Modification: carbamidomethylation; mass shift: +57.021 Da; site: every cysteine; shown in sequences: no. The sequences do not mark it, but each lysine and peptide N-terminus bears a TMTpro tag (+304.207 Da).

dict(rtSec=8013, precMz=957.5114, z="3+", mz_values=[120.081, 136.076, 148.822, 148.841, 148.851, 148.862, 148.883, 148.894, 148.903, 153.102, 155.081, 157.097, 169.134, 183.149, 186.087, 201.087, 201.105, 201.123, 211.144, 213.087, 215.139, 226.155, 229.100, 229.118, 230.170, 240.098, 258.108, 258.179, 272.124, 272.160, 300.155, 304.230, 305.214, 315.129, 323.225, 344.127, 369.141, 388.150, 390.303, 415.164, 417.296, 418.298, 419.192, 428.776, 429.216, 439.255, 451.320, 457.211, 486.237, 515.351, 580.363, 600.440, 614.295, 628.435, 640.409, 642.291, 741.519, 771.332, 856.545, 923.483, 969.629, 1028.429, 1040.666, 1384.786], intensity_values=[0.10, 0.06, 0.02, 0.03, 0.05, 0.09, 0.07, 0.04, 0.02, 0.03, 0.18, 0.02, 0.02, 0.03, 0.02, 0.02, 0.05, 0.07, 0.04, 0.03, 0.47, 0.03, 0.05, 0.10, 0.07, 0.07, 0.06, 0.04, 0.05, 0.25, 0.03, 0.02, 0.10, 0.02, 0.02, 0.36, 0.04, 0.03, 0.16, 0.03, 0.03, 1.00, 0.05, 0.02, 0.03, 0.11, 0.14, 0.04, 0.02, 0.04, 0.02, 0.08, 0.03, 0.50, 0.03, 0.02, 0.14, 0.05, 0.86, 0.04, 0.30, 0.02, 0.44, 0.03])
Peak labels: 120.08 imm(F), 155.08 int. GP, 157.10 int. GV, 183.15 int. PI-CO, 186.09 int. GGA, 201.09 int. AE, 201.11 int. PM-CO, 201.12 int. ID-CO, 211.14 int. PI, 215.14 y2, 229.10 int. PM, 229.12 int. ID, 240.10 int. EQ-H2O, 258.11 int. EQ, 272.12 int. GVD, 272.16 y3, 300.16 int. DIA, 305.21 whole tag, 315.13 int. GGAE, 344.13 int. PMD, 390.30 a1, 415.16 int. APMD, 418.30 b1, 419.19 int. FGVD, 439.26 int. PIID, 457.21 int. PMDI, 515.35 b2, 600.44 a3, 628.44 b3, 741.52 b4, 856.55 b5, 969.63 b6, 1040.67 b7
Sequence: LPIIDIAPMDIGGAEQEFGVDIGPV
Probability: 90%
Mods: only the fixed ones
Theoretical neutral mass: 2869.5108 Da
Share of listed intensity explained: 83%
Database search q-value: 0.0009
Order not fixed by the main ion series: P8-I22, P24-V25

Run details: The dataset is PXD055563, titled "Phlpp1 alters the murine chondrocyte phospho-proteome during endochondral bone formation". The material is from Mus musculus. Sample details: material: chondrocytes; extract: total protein (unenriched); fraction: 05. The sample was digested using trypsin. Spectrometer: Orbitrap Fusion Lumos.